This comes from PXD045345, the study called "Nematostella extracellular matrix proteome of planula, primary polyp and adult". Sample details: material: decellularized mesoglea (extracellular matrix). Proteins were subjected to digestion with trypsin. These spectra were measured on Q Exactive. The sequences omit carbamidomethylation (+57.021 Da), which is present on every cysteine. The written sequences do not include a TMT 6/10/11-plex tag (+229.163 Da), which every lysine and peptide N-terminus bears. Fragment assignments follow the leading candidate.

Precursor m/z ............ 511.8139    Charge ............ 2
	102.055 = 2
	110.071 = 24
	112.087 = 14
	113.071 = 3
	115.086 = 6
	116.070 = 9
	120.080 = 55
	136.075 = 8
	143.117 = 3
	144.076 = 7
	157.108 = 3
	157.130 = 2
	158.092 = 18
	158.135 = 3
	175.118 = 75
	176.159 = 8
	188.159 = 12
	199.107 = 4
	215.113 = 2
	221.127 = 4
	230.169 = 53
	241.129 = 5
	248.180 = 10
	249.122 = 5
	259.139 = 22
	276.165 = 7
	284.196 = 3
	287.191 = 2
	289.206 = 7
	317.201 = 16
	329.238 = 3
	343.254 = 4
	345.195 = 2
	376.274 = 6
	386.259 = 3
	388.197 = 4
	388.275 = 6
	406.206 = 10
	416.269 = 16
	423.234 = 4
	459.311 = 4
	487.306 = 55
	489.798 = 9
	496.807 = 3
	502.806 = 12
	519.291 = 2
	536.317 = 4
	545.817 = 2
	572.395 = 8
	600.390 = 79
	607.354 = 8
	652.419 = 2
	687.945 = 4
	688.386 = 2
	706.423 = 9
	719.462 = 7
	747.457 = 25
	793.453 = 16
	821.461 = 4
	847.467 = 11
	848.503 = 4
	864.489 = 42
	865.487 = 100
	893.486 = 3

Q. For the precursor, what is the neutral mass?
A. M = (m/z − 1.00728) × 2 = 1021.613 Da.

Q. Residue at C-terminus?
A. Arginine, written R.

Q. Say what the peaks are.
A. immonium R-17 = 112.087; immonium F = 120.080; y1-18 = 157.108; y1-17 = 158.092; y1 = 175.118; internal FT-28 = 221.127; cleaved tag = 230.169; internal FT = 249.122; y2-17 = 259.139; y2 = 276.165; internal VAL = 284.196; a1 = 289.206; b1 = 317.201; a2 = 388.275; y3-17 = 406.206; b2 = 416.269; y3 = 423.234; a3 = 459.311; b3 = 487.306; precursor-18^2 = 502.806; y4-17 = 519.291; y4 = 536.317; a4 = 572.395; b4 = 600.390; y5 = 607.354; y6 = 706.423; a5 = 719.462; b5 = 747.457; b6 = 848.503

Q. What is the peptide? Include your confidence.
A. SVALFTR
Probability: 99%
Next best: none close

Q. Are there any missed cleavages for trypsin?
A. Zero.

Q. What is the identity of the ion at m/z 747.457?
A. The peak at m/z 747.457 is assigned to b5, which represents the first 5 residues (SVALF), charge 1+.

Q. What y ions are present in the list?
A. y1, y2, y3, y4, y5 and y6.

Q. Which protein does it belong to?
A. Thymocyte nuclear protein 1 (NEMVEDRAFT_v1g183084, A7RXH3), residues 170 to 176.